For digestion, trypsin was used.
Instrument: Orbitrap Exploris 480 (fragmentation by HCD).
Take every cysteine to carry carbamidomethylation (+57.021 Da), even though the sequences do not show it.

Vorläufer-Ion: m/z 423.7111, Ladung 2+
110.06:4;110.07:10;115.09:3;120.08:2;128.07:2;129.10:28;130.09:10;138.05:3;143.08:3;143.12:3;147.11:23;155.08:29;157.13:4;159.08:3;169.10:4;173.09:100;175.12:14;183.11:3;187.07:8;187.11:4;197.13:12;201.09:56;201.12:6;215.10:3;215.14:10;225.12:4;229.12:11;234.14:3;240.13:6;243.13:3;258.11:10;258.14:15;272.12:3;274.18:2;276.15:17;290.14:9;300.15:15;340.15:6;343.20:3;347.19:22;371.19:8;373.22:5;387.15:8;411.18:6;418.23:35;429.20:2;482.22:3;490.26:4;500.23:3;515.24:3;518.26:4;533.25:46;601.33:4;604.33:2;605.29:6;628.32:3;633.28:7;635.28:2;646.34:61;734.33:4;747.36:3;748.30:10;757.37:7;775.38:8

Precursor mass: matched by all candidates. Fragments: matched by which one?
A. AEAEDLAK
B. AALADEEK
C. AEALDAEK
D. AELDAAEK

D; AELDAAEK. Ion matches (b and y): 5 for A, 4 for B, 8 for C and 10 for D.

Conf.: 99%
Peak identities:
ion	m/z
internal AA-28	115.09
y1-18	129.10
y1-17	130.09
internal AA	143.08
y1	147.11
internal DA-28	159.08
a2	173.09
internal DA	187.07
b2	201.09
internal LD-28	201.12
internal EL-28	215.14
internal EL-18	225.12
internal LD	229.12
internal EL	243.13
internal DAA	258.11
y2-18	258.14
internal AAE	272.12
y2	276.15
internal LDA	300.15
y3	347.19
internal LDAA	371.19
internal DAAE	387.15
b4-18	411.18
y4	418.23
b4	429.20
b5-18	482.22
b5	500.23
y5-18	515.24
y5	533.25
y6-18	628.32
y6	646.34
y7-18	757.37
y7	775.38